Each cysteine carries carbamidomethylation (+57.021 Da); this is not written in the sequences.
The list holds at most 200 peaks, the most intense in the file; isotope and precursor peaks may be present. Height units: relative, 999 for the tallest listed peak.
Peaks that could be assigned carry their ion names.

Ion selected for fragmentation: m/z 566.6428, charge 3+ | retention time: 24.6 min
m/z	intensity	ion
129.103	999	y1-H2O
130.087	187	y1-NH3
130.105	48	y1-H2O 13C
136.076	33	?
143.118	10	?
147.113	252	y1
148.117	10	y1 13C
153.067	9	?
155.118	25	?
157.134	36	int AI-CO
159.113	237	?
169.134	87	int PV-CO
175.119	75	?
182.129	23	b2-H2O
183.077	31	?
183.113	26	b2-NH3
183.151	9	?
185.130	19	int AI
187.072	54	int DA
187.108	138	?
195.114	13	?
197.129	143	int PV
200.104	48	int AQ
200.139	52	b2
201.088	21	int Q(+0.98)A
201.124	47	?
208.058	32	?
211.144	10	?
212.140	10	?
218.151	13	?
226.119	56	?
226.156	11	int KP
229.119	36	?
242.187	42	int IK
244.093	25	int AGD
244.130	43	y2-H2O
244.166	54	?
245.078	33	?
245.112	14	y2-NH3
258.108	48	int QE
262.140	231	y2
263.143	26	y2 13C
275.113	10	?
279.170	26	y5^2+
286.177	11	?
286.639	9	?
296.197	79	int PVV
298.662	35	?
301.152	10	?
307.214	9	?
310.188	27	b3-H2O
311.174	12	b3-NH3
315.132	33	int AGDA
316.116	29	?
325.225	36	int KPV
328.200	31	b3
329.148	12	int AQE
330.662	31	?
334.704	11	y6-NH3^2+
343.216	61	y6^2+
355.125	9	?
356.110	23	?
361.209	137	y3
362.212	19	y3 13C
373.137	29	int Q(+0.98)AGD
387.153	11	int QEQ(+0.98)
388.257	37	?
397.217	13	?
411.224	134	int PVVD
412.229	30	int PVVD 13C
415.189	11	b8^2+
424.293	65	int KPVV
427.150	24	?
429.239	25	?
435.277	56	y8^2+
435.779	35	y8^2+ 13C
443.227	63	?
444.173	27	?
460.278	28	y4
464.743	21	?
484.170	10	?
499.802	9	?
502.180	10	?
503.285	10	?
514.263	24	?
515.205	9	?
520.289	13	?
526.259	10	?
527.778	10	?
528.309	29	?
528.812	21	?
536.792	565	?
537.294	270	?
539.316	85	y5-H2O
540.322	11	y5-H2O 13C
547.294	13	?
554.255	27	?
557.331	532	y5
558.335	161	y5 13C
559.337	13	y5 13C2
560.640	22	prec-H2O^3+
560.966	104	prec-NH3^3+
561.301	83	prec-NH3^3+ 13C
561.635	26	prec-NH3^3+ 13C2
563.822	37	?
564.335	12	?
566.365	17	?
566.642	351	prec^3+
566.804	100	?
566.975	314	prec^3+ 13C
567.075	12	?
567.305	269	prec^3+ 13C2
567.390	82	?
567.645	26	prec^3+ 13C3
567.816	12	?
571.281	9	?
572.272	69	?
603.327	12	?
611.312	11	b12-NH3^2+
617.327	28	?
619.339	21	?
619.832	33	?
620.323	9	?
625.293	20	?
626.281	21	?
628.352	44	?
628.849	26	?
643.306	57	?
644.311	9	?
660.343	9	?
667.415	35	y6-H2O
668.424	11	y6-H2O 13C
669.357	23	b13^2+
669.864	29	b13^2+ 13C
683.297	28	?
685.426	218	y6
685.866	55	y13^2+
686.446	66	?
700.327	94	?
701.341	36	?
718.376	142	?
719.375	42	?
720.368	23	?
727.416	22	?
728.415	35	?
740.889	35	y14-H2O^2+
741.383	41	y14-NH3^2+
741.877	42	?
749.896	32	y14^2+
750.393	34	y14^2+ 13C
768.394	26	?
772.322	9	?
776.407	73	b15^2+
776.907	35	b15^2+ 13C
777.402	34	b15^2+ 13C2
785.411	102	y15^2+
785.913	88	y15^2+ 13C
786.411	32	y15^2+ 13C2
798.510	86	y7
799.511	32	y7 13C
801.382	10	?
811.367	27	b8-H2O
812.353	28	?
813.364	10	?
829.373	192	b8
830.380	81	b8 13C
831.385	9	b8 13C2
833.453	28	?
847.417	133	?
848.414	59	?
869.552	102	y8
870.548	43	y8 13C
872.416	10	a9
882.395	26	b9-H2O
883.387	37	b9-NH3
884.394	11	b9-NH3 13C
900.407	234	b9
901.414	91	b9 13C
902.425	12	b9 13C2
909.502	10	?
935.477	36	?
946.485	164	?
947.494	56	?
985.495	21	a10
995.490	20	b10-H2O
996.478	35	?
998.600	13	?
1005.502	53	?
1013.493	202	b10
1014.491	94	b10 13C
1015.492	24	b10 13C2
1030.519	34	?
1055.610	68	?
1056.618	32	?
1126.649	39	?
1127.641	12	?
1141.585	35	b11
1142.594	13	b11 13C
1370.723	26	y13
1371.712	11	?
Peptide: KAQEQ(+0.98)AGDAIKPVVDK [80%]; alternatively KAQEQ(+0.98)GADAIKPVVDK [15%]
These differ by one swap of neighbours.

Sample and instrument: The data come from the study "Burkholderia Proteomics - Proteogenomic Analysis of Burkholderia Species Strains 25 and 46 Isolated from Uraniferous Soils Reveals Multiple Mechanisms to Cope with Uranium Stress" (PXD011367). The specimen is from Burkholderia sp. H5.7(2011). Two Burkholderia strains isolated from uranium-contaminated soil were grown in microcosms with or without uranyl nitrate to study how they cope with uranium stress. Cell proteomes from treated and untreated cultures at day 1, the time of maximum uranium depletion, were compared by label-free shotgun proteomics alongside genome sequencing. Sample details: strain: SRS-46; genome: SAMN08567954; material: cells; treatment: untreated (no uranium); dose: 0 µM uranium; time: 1 day; medium: 4 M medium with 0.04% yeast extract. The digestion used trypsin. MS used: Q Exactive.